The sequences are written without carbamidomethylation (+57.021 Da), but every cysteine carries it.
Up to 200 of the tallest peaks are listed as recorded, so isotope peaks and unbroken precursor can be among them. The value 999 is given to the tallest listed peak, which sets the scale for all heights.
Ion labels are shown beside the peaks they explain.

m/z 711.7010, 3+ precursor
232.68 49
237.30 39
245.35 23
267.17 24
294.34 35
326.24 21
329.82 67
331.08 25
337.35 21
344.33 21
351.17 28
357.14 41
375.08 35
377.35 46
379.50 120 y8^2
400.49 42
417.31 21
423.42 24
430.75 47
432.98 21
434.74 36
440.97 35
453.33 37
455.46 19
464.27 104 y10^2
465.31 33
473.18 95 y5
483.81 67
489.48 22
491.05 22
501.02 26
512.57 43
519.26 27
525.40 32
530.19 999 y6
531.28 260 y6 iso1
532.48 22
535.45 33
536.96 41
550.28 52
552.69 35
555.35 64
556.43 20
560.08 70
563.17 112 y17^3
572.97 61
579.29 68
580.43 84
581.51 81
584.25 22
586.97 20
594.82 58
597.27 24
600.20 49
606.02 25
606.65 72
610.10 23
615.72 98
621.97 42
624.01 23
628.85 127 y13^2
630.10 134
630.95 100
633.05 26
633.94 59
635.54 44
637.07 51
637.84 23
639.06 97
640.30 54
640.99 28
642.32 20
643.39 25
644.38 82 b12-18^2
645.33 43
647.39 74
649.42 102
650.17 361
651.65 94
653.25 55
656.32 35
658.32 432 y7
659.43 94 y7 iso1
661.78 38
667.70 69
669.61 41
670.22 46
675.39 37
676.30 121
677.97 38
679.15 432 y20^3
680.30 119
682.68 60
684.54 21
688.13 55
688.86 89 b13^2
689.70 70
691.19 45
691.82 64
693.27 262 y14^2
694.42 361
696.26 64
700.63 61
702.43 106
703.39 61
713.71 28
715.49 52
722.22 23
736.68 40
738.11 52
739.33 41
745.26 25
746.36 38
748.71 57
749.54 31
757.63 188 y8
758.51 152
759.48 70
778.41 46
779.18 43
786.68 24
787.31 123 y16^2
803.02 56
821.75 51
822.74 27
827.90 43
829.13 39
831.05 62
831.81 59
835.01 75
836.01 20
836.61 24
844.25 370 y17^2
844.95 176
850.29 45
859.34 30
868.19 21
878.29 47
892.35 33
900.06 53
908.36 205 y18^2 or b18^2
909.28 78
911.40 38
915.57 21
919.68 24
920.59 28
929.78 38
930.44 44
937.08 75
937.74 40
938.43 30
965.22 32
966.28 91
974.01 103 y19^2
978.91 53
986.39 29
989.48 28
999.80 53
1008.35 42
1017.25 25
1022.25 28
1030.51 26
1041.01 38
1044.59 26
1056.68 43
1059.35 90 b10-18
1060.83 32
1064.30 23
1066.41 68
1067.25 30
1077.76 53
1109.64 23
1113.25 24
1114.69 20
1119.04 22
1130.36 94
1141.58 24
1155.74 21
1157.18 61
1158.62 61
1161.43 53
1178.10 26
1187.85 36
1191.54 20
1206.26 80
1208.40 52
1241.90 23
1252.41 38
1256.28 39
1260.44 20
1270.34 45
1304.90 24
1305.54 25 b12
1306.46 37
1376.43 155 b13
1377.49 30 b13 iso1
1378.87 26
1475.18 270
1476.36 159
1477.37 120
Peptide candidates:
1) VSMENGMKTVEVAVKGPGSGR, probability 99%
Modified residues: none
Calculated monoisotopic mass: 2132.0718 Da
Cleavages seen: 12 of 20

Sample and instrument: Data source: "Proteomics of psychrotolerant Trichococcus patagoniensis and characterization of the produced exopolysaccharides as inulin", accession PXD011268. Organism: Trichococcus patagoniensis. enzyme=trypsin. Precursors were fragmented using CID; instrument: LTQ Orbitrap. Expect fragment mass errors of up to 0.5 m/z.